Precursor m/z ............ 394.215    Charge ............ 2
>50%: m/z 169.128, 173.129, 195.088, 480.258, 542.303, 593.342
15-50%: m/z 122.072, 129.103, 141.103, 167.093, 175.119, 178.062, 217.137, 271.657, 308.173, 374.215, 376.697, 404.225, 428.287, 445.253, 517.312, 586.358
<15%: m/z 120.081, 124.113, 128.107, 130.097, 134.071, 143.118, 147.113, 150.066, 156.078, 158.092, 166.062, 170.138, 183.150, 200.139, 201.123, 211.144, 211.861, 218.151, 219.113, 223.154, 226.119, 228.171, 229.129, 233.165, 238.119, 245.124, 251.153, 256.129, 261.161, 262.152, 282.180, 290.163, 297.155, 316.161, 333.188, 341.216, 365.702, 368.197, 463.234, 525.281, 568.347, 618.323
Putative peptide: GHLFASR
Confidence: 0.99
Chemical formula: C35H54N12O9
Theoretical neutral mass: 786.4137 Da
Matched intensity: 35%
Cleavages seen: 6 of 6
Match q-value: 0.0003
Organism: Brucella abortus
Measured neutral mass: 786.415 Da
Assigned peaks: 120.081 [F immonium], 158.092 [y1-NH3], 167.093 [a2], 175.119 [y1], 195.088 [b2], 245.124 [y2-NH3], 262.152 [y2], 290.163 [b3-H2O], 308.173 [b3], 316.161 [y3-NH3], 333.188 [y3], 365.702 [y6^2+], 463.234 [y4-NH3], 480.258 [y4], 593.342 [y5]

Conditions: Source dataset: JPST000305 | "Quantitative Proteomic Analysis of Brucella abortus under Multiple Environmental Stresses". Sample origin: Brucella abortus. Proteins were proteolysed with trypsin. Instrument for these spectra: Q Exactive.